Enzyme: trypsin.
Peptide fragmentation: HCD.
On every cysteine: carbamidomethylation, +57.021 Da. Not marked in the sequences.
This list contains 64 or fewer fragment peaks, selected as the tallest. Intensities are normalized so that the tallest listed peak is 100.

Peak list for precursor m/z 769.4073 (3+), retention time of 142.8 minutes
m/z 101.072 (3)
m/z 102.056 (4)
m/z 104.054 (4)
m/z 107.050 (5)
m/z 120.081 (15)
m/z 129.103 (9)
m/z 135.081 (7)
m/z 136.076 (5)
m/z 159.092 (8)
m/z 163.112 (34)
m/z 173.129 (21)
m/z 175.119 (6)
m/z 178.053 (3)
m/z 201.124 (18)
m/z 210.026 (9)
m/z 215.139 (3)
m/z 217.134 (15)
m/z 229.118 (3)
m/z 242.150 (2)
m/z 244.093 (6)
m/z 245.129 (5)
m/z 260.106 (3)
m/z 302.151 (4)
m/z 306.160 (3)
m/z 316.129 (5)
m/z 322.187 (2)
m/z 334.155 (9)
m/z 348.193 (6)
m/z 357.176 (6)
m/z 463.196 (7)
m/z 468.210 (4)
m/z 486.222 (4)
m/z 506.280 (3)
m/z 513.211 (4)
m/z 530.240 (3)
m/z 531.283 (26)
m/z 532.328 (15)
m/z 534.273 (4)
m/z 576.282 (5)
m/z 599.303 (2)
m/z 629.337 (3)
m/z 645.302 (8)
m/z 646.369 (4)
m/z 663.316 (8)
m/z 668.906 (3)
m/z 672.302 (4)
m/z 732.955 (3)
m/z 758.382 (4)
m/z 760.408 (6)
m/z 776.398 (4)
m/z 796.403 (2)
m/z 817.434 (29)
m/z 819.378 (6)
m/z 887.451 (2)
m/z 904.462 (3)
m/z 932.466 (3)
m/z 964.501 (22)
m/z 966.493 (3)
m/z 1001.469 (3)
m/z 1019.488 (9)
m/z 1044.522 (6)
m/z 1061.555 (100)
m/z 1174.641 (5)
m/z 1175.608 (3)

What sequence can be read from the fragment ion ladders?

The precursor ion (m/z 769.4073, charge 3+) has a neutral mass of 2305.200 Da.

The y series is read from the C-terminus and starts from water plus a proton (19.018):
y1 175.119: +156.101 = R
y2 322.187: +147.068 = F
y4 532.328: +210.141 = possibly L/I + P
y5 646.369: +114.041 = N
y6 760.408: +114.039 = N
y7 817.434: +57.026 = G
y8 964.501: +147.067 = F
y9 1061.555: +97.054 = P
y10 1174.641: +113.086 = L/I
Interval from the last y ion to the full peptide (MH+): 1131.57 = a gap that this step does not resolve

b ladder from the N-terminus, baseline proton = 1.007:
b2 201.124: +200.117 = possibly L/I + S, or T + V
b3 348.193: +147.069 = F
b4 534.273: +186.080 = W
b5 663.316: +129.043 = E
b6 776.398: +113.082 = L/I
b7 904.462: +128.064 = Q
b8 1019.488: +115.026 = D

Given the precursor mass, the b ion at 1019.488 and the y ion at 1174.641 break bonds that are 113.09 apart: L/I

Sequence with mass gaps: [200.117 Da]FWELQDLLPFGNN[210.141 Da]FR. Read L as L or I.

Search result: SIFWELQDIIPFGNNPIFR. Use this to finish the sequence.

SI accounts for the 200.117 gap (calc. 200.116).
PI accounts for the 210.141 gap (calc. 210.137).
Total: 2305.190 Da calculated, 2305.200 Da from the precursor.

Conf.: 0.99
Identified fragments: y1 (175.119); y2 (322.187); y4 (532.328); y5 (646.369); y6 (760.408); y7 (817.434); y8 (964.501); y9 (1061.555); y9++ (531.283); y10 (1174.641); b2 (201.124); b3 (348.193); b4 (534.273); b5 (663.316); b6 (776.398); b7 (904.462); b8 (1019.488); y5-NH3 (629.337); y9-NH3 (1044.522); b5-H2O (645.302); b6-H2O (758.382); b8-H2O (1001.469); a2 (173.129); a4 (506.280); PF-CO internal (217.134); DI internal (229.118); LQ internal (242.150); QD internal (244.093); PF internal (245.129); PFG internal (302.151); FW-CO internal (306.160); WE internal (316.129); FW internal (334.155); LQD internal (357.176); FWE internal (463.196); ELQD internal (486.222); PFGNN internal (530.240); IFWE internal (576.282); Q immonium (101.072); E immonium (102.056); F immonium (120.081); W immonium (159.092)